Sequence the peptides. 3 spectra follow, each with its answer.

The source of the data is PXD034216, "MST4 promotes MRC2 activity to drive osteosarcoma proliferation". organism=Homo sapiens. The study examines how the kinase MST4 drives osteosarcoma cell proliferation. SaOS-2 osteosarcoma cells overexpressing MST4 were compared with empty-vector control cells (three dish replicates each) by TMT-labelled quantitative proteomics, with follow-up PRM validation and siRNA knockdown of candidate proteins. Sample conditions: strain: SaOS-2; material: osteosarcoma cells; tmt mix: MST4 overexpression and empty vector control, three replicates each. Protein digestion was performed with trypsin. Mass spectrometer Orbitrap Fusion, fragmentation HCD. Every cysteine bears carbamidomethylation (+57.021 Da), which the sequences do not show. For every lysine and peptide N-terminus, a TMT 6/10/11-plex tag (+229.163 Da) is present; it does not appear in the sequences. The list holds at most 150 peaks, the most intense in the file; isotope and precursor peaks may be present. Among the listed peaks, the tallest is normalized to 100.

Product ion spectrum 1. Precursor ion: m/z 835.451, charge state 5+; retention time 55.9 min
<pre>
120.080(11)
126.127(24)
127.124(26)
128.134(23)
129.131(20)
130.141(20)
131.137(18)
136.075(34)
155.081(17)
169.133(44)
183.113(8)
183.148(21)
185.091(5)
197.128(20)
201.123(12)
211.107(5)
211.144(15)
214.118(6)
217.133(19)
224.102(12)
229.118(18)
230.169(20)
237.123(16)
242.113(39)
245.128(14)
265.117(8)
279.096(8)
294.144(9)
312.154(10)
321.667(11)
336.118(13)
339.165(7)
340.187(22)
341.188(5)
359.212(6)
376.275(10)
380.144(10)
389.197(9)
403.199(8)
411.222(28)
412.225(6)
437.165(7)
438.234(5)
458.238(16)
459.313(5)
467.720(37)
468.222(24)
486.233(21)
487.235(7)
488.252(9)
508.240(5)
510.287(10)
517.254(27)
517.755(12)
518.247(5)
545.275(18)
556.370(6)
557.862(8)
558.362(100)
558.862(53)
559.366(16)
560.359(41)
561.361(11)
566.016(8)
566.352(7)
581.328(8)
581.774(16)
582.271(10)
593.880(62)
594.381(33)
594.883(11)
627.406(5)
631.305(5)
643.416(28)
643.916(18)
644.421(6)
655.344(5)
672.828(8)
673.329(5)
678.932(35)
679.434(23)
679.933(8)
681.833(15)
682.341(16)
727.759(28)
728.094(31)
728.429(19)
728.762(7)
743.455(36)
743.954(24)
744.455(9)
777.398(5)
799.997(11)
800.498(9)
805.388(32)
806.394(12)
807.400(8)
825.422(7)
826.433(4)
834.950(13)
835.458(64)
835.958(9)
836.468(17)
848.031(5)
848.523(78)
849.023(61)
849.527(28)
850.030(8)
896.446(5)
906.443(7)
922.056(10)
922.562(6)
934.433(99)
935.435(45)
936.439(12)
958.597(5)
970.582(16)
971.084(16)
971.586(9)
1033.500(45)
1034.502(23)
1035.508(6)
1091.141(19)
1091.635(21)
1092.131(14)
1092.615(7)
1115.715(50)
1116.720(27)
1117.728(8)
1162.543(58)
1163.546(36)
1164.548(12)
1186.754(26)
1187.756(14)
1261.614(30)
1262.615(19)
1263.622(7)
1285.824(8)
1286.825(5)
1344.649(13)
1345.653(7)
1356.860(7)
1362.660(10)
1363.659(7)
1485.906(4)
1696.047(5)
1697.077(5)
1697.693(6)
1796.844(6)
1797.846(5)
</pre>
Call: EEGPYEVEVTYDGVPVPGSPFPLEAVAPTKPSK
Posterior probability: 0.99
Other possibilities: none
Modified residues: only the fixed ones
Chemical formula: C184[13C]12H301N38[15N]3O58
Calculated monoisotopic mass: 4172.2178 Da
Bonds covered: 23 of 32
Fragment matches:
  120.080 immonium F
  126.127 reporter
  127.124 reporter
  128.134 reporter
  129.131 reporter
  130.141 reporter
  131.137 reporter
  136.075 immonium Y
  155.081 int. GP
  169.133 int. VP-CO
  183.113 int. VT-H2O
  183.148 int. PL-CO
  185.091 int. SP
  197.128 int. VP
  201.123 int. VT
  211.107 int. EV-H2O
  211.144 int. PL
  217.133 int. PF-CO
  224.102 int. PGS-H2O
  229.118 int. EV
  230.169 intact tag
  237.123 int. TY-CO
  242.113 int. PGS
  245.128 int. PF
  265.117 int. TY
  279.096 int. YD
  336.118 int. YDG
  339.165 int. PGSP
  340.187 int. PLE
  341.188 int. PLE 13C
  359.212 b1
  376.275 y1
  380.144 int. TYD
  411.222 int. PLEA
  412.225 int. PLEA 13C
  437.165 int. TYDG
  438.234 int. PVPGS
  459.313 y4^2
  486.233 int. PGSPF
  487.235 int. PGSPF 13C
  488.252 b2
  510.287 int. PLEAV
  545.275 b3
  558.362 y6^2
  558.862 y6^2 13C
  559.366 y6^2 13C2
  560.359 y3
  561.361 y3 13C
  566.016 y12^3
  566.352 y12^3 13C
  581.328 int. PLEAVA
  593.880 y7^2
  594.381 y7^2 13C
  594.883 y7^2 13C2
  627.406 int. APTK
  643.416 y8^2
  643.916 y8^2 13C
  644.421 y8^2 13C2
  655.344 int. PFPLEA
  678.932 y9^2
  679.434 y9^2 13C
  679.933 y9^2 13C2
  727.759 y17^3
  728.094 y17^3 13C
  728.429 y17^3 13C2
  728.762 y17^3 13C3
  743.455 y10^2
  743.954 y10^2 13C
  744.455 y10^2 13C2
  777.398 a5
  799.997 y11^2
  800.498 y11^2 13C
  805.388 b5
  806.394 b5 13C
  807.400 b5 13C2
  848.523 y12^2
  849.023 y12^2 13C
  849.527 y12^2 13C2
  850.030 y12^2 13C3
  906.443 a6
  922.056 y13^2
  922.562 y13^2 13C
  934.433 b6
  935.435 b6 13C
  936.439 b6 13C2
  970.582 y14^2
  971.084 y14^2 13C
  971.586 y14^2 13C2
  1033.500 b7
  1034.502 b7 13C
  1035.508 b7 13C2
  1091.141 y17^2
  1091.635 y17^2 13C
  1092.131 y17^2 13C2
  1115.715 y6
  1116.720 y6 13C
  1117.728 y6 13C2
  1162.543 b8
  1163.546 b8 13C
  1164.548 b8 13C2
  1186.754 y7
  1187.756 y7 13C
  1261.614 b9
  1262.615 b9 13C
  1263.622 b9 13C2
  1285.824 y8
  1286.825 y8 13C
  1344.649 b10-H2O
  1345.653 b10-H2O 13C
  1356.860 y9
  1362.660 b10
  1363.659 b10 13C
  1485.906 y10
  1696.047 y12
  1796.844 b14
  1797.846 b14 13C

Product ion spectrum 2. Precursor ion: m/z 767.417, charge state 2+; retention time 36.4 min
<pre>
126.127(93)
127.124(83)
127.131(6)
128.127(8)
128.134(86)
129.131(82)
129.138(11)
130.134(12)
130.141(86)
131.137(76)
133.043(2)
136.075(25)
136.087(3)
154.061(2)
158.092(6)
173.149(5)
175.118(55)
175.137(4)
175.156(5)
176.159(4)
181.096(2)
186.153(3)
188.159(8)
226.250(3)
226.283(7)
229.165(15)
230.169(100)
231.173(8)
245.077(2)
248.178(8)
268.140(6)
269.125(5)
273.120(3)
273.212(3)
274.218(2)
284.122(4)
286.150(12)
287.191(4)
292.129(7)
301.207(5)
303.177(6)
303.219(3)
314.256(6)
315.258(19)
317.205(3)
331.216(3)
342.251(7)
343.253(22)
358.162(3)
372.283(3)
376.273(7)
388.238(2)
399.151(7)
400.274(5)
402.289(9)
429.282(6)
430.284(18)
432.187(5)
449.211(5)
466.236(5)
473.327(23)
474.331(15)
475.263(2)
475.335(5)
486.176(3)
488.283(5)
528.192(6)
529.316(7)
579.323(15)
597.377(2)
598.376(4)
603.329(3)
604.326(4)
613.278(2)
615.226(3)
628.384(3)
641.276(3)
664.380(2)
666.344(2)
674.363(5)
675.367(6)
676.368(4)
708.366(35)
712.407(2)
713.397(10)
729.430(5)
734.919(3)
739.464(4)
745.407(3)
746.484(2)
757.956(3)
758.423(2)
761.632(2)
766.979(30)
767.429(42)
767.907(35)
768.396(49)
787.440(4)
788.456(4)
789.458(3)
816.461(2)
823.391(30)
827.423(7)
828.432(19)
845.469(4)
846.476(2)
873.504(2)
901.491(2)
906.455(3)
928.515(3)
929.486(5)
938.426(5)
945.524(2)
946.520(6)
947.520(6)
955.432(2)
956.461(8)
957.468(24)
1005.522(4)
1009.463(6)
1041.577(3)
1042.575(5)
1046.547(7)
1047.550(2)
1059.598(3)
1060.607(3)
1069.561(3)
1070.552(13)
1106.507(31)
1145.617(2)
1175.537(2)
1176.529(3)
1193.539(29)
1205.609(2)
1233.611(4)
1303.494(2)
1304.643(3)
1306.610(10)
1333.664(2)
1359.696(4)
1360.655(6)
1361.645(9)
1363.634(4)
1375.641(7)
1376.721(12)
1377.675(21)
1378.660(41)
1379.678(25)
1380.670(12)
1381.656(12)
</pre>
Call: GLEVTSTEVVDR
Posterior probability: 0.90
Other possibilities: none
Modified residues: only the fixed ones
Chemical formula: C62[13C]4H113N16[15N]O24
Calculated monoisotopic mass: 1532.8249 Da
Bonds covered: 9 of 11
Fragment matches:
  126.127 reporter
  127.124 reporter
  127.131 reporter
  128.127 reporter
  128.134 reporter
  129.131 reporter
  129.138 reporter
  130.134 reporter
  130.141 reporter
  131.137 reporter
  158.092 y1-NH3
  175.118 y1
  230.169 intact tag
  231.173 intact tag 13C
  273.120 y2-NH3
  287.191 b1
  372.283 a2
  400.274 b2
  488.283 y4
  529.316 b3
  628.384 b4
  729.430 b5
  816.461 b6
  906.455 y8
  1005.522 y9
  1046.547 b8
  1047.550 b8 13C
  1145.617 b9

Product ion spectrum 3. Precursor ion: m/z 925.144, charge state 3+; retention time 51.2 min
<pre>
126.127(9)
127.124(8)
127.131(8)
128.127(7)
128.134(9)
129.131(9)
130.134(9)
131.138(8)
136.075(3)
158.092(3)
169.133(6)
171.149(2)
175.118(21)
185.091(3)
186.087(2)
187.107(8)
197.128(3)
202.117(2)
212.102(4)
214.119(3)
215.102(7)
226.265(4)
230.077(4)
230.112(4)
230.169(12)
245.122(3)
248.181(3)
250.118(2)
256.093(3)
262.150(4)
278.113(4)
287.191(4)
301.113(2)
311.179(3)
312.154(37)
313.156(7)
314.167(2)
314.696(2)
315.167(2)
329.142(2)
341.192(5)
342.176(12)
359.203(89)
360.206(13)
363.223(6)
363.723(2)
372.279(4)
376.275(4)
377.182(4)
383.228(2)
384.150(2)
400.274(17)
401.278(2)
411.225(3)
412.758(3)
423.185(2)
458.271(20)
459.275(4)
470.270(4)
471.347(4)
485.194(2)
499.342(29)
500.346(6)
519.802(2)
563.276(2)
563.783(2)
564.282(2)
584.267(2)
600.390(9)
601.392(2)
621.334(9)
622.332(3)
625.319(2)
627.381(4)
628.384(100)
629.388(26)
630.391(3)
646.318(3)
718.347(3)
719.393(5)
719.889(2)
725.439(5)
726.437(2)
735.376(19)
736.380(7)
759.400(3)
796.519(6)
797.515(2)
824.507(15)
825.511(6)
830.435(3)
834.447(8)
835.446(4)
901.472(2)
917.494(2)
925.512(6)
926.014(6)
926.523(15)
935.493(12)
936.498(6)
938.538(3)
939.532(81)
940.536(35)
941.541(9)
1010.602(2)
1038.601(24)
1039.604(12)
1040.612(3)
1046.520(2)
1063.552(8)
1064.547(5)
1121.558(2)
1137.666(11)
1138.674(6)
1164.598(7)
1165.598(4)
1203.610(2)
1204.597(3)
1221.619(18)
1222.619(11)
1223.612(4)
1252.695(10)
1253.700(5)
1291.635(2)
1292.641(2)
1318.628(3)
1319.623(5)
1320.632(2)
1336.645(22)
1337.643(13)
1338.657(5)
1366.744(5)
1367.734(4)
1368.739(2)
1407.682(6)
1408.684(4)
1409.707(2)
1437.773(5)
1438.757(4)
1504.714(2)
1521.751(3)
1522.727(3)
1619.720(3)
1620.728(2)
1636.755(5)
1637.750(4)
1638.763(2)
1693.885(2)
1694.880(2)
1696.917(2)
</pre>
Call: GLVEPVDVVDNADGTQTVNYVPSR
Posterior probability: 0.99
Other possibilities: none
Modified residues: only the fixed ones
Chemical formula: C117[13C]4H194N31[15N]O42
Calculated monoisotopic mass: 2772.4133 Da
Bonds covered: 23 of 23
Fragment matches:
  126.127 reporter
  127.124 reporter
  127.131 reporter
  128.127 reporter
  128.134 reporter
  129.131 reporter
  130.134 reporter
  131.138 reporter
  136.075 immonium Y
  158.092 y1-NH3
  169.133 int. PV-CO
  175.118 y1
  185.091 int. PS
  186.087 int. NA
  187.107 int. VD-CO
  197.128 int. PV
  202.117 int. TQ-CO
  212.102 int. TQ-H2O
  214.119 int. VN
  215.102 int. VD
  230.077 int. DN
  230.112 int. TQ
  230.169 intact tag
  245.122 y2-NH3
  250.118 int. NY-CO
  262.150 y2
  278.113 int. NY
  287.191 b1
  301.113 int. DNA
  312.154 int. PVD
  313.156 int. PVD 13C
  315.167 int. TVN
  329.142 int. VDN
  341.192 y3-H2O
  342.176 y3-NH3
  359.203 y3
  360.206 y3 13C
  372.279 a2
  377.182 int. VNY
  400.274 b2
  401.278 b2 13C
  411.225 int. PVDV
  458.271 y4
  459.275 y4 13C
  471.347 a3
  499.342 b3
  500.346 b3 13C
  600.390 a4
  601.392 a4 13C
  621.334 y5
  622.332 y5 13C
  625.319 int. PVDVVD
  628.384 b4
  629.388 b4 13C
  630.391 b4 13C2
  718.347 y6-NH3
  725.439 b5
  726.437 b5 13C
  735.376 y6
  736.380 y6 13C
  824.507 b6
  825.511 b6 13C
  834.447 y7
  835.446 y7 13C
  935.493 y8
  936.498 y8 13C
  939.532 b7
  940.536 b7 13C
  941.541 b7 13C2
  1010.602 a8
  1038.601 b8
  1039.604 b8 13C
  1040.612 b8 13C2
  1046.520 y9-NH3
  1063.552 y9
  1064.547 y9 13C
  1137.666 b9
  1138.674 b9 13C
  1164.598 y10
  1165.598 y10 13C
  1203.610 y11-H2O
  1204.597 y11-NH3
  1221.619 y11
  1222.619 y11 13C
  1223.612 y11 13C2
  1252.695 b10
  1253.700 b10 13C
  1318.628 y12-H2O
  1319.623 y12-NH3
  1320.632 y12-NH3 13C
  1336.645 y12
  1337.643 y12 13C
  1338.657 y12 13C2
  1366.744 b11
  1407.682 y13
  1408.684 y13 13C
  1437.773 b12
  1619.720 y15-NH3
  1620.728 y15-NH3 13C
  1636.755 y15
  1637.750 y15 13C
  1638.763 y15 13C2